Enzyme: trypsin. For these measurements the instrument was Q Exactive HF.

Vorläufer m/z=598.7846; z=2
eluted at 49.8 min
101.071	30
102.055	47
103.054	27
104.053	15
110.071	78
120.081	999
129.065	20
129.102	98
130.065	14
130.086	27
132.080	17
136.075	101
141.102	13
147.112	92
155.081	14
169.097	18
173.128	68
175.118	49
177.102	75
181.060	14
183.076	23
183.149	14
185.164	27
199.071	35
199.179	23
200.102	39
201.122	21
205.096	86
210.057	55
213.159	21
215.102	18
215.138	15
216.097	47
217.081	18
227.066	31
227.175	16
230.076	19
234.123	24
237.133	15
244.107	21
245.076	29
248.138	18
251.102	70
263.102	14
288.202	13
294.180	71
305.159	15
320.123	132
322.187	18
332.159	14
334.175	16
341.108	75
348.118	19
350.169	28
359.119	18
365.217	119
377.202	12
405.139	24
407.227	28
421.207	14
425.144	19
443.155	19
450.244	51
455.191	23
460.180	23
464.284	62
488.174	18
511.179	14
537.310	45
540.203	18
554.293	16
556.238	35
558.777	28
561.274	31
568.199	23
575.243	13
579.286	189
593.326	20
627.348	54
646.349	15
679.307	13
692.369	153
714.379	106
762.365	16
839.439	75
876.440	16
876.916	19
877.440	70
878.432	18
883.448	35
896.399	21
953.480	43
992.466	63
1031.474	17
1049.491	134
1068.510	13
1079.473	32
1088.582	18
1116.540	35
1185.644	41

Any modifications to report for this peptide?
Modifications to report: none.

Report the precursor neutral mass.
A neutral mass of 1195.555 Da follows from (m/z − 1.00728) × 2.

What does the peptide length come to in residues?
Peptide length = 10 residues.

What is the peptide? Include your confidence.
FGDYSYVAFK [high, 99%]

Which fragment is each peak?
120.081 -> imm. F | 129.102 -> y1-H2O | 130.086 -> y1-NH3 | 136.075 -> imm. Y | 147.112 -> y1 | 177.102 -> a2 | 205.096 -> b2 | 251.102 -> internal YS | 294.180 -> y2 | 320.123 -> b3 | 332.159 -> internal SYV-H2O | 334.175 -> internal YVA | 350.169 -> internal SYV | 365.217 -> y3 | 421.207 -> internal SYVA | 464.284 -> y4 | 627.348 -> y5 | 714.379 -> y6 | 877.440 -> y7 | 992.466 -> y8 | 1031.474 -> y9-H2O | 1049.491 -> y9

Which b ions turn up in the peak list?
b2 and b3.

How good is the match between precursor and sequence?
Since the calculated m/z is 598.7848, the error works out to -0.3 ppm.

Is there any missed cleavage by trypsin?
Count: 0.